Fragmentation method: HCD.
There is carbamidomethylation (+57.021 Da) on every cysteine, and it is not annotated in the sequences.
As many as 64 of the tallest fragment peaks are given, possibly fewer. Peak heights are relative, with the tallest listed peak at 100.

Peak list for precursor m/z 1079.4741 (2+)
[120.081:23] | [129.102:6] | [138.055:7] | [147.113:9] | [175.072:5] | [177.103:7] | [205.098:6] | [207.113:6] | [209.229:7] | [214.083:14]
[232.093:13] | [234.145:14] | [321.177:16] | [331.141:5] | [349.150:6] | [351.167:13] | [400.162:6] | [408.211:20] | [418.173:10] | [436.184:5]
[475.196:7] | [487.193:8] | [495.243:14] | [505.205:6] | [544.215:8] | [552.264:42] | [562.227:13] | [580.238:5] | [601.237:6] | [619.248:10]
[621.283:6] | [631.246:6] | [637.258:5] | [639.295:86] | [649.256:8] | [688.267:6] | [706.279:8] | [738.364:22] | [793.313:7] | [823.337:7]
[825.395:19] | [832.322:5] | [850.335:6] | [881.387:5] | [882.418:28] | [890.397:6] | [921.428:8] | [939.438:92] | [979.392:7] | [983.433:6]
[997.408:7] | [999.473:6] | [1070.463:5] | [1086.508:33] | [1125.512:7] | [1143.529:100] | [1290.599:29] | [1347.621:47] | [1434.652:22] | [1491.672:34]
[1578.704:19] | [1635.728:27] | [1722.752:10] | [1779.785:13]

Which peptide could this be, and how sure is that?
SSGFGSGSGSGFGFGGSVSGSSSSK - firm, 99%

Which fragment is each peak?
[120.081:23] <immonium F> | [129.102:6] <y1-H2O> | [138.055:7] <?> | [147.113:9] <y1> | [175.072:5] <b2> | [177.103:7] <int(GF-CO)> | [205.098:6] <int(GF)> | [207.113:6] <?> | [209.229:7] <?> | [214.083:14] <b3-H2O>
[232.093:13] <b3> | [234.145:14] <y2> | [321.177:16] <y3> | [331.141:5] <?> | [349.150:6] <int(SGFG)> | [351.167:13] <?> | [400.162:6] <?> | [408.211:20] <y4> | [418.173:10] <b5-H2O> | [436.184:5] <b5>
[475.196:7] <?> | [487.193:8] <?> | [495.243:14] <y5> | [505.205:6] <b6-H2O> | [544.215:8] <?> | [552.264:42] <y6> | [562.227:13] <b7-H2O> | [580.238:5] <b7> | [601.237:6] <?> | [619.248:10] <?>
[621.283:6] <y7-H2O> | [631.246:6] <?> | [637.258:5] <?> | [639.295:86] <y7> | [649.256:8] <b8-H2O> | [688.267:6] <?> | [706.279:8] <b9-H2O> | [738.364:22] <y8> | [793.313:7] <b10-H2O> | [823.337:7] <?>
[825.395:19] <y9> | [832.322:5] <?> | [850.335:6] <b11-H2O> | [881.387:5] <y21-H2O(2+)> | [882.418:28] <y10> | [890.397:6] <y21(2+)> | [921.428:8] <y11-H2O> | [939.438:92] <y11> | [979.392:7] <?> | [983.433:6] <y23-H2O(2+)>
[997.408:7] <b12-H2O> | [999.473:6] <?> | [1070.463:5] <precursor-H2O(2+)> | [1086.508:33] <y12> | [1125.512:7] <y13-H2O> | [1143.529:100] <y13> | [1290.599:29] <y14> | [1347.621:47] <y15> | [1434.652:22] <y16> | [1491.672:34] <y17>
[1578.704:19] <y18> | [1635.728:27] <y19> | [1722.752:10] <y20> | [1779.785:13] <y21>

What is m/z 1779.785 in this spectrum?
m/z: 1779.785 | Ion: y21 | Description: the last 21 residues (GSGSGSGFGFGGSVSGSSSSK), charge 1+

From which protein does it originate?
Keratin, type II cytoskeletal 4 (KRT4, P19013), residues 485 to 509.